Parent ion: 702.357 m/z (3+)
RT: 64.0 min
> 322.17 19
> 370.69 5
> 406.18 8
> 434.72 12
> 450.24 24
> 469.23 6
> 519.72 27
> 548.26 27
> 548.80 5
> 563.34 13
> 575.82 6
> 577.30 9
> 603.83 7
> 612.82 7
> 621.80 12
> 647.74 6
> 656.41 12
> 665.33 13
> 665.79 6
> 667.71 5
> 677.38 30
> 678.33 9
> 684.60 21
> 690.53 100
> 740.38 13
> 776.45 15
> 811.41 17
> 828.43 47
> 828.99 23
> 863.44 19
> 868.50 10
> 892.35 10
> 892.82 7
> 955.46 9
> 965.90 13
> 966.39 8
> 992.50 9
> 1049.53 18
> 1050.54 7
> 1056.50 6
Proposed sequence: (tmtpro)-SNAYAGSTGESVNLQFR - 0.99
Mods: a TMTpro tag on the N-terminus | Chemical formula: C84[13C]7H142N24[15N]2O31 | Calculated mass: 2104.0510 Da | Explained intensity: 70% | Residues the ladder does not order: S1-A3
Peak annotations:
> 322.17 19 [y2]
> 370.69 5 [b4 2+]
> 406.18 8 [b5 2+]
> 434.72 12 [b6 2+]
> 450.24 24 [y3]
> 469.23 6 [?]
> 519.72 27 [b8-H2O 2+]
> 548.26 27 [b9-H2O 2+]
> 548.80 5 [?]
> 563.34 13 [y4]
> 575.82 6 [y10 2+]
> 577.30 9 [b3]
> 603.83 7 [?]
> 612.82 7 [b10-H2O 2+]
> 621.80 12 [b10 2+]
> 647.74 6 [y12 2+]
> 656.41 12 [b11-H2O 2+]
> 665.33 13 [b11 2+]
> 665.79 6 [?]
> 667.71 5 [?]
> 677.38 30 [y5]
> 678.33 9 [y5 isotope]
> 684.60 21 [?]
> 690.53 100 [?]
> 740.38 13 [b4]
> 776.45 15 [y6]
> 811.41 17 [b5]
> 828.43 47 [b14 2+]
> 828.99 23 [?]
> 863.44 19 [y7]
> 868.50 10 [b6]
> 892.35 10 [b15 2+]
> 892.82 7 [?]
> 955.46 9 [b7]
> 965.90 13 [b16 2+]
> 966.39 8 [?]
> 992.50 9 [y8]
> 1049.53 18 [y9]
> 1050.54 7 [y9 isotope]
> 1056.50 6 [b8]

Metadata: The analysed material came from Streptomyces formicae. Sample details: material: whole-cell biomass; medium: SFM agar; time: 5 days growth. The digesting enzyme was trypsin. The instrument was Orbitrap Eclipse, and the fragmentation method was CID. Fragment m/z values are accurate only to about 0.5.